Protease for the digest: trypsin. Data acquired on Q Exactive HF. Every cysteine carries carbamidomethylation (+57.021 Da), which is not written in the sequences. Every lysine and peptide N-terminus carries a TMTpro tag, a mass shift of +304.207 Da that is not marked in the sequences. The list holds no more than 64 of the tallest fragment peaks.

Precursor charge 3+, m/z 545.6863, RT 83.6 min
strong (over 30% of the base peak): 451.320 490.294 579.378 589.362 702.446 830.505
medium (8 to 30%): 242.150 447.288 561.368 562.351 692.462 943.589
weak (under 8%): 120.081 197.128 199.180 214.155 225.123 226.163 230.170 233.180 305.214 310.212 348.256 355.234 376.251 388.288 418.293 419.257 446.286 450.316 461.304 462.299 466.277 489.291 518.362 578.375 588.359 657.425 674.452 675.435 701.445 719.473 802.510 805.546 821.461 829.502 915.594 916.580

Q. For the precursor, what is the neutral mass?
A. Computed: 1634.037 Da. Method: (m/z − 1.00728) × 3.

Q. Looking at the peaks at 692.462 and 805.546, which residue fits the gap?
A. Gap: 113.084 | Match: leucine or isoleucine (L/I) | Residue mass: 113.084

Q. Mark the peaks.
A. internal LQ-CO 214.16; y1^2 226.16; internal LQ 242.15; tag ion 305.21; internal LQL 355.23; b1 419.26; y1 451.32; a2 462.30; b2 490.29; a3 561.37; y2-NH3 562.35; y2 579.38; b3 589.36; y3-H2O 674.45; y3-NH3 675.44; y3 692.46; b4 702.45; a5 802.51; y4 805.55; b5 830.51; a6 915.59; y5-NH3 916.58; b6 943.59

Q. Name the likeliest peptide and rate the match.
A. NAVLQLLQK [near certain, 99%]

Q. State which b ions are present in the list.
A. b1, b2, b3, b4, b5 and b6.

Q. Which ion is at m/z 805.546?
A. The ion y4 gives the peak at m/z 805.546; it corresponds to the last 4 residues (LLQK), charge 1+.

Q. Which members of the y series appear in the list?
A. y1, y2, y3 and y4.